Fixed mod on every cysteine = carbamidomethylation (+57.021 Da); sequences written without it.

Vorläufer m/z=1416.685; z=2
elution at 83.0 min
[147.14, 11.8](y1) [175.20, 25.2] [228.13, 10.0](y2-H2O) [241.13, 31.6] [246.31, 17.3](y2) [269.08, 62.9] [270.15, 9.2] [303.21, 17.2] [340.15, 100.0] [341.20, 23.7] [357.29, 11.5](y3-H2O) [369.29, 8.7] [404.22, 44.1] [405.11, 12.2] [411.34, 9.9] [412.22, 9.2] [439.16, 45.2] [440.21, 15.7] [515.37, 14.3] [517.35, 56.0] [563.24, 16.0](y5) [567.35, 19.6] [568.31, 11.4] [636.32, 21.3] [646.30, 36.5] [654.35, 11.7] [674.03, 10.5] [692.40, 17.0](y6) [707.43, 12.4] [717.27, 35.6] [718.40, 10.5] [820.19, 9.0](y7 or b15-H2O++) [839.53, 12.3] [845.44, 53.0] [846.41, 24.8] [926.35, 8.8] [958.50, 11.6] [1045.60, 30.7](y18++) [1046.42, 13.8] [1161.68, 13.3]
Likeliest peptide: AVIESENSAERDQ[Deamidated]LLENLQEGMEVK (0.10); AVIESENSAERDQLLEN[Deamidated]LQEGMEVK (0.10); AVIESENSAERDQLLENLQ[Deamidated]EGMEVK (0.05); AVIESENSAERDQLLENLQEGMEVK via the M+1 peak (0.05); other (0.70)
Measured neutral mass: 2831.355 Da

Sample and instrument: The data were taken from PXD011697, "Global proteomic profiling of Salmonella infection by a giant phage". Species: Salmonella phage SPN3US. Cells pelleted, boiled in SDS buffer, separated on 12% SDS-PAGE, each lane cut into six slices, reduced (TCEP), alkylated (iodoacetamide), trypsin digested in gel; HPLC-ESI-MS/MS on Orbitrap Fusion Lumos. Conditions of this sample: material: cells; medium: M9CA medium with glucose. Digestion: trypsin. The mass spectrometer was Orbitrap Fusion Lumos. MS2 resolution: low (0.5 m/z tolerance).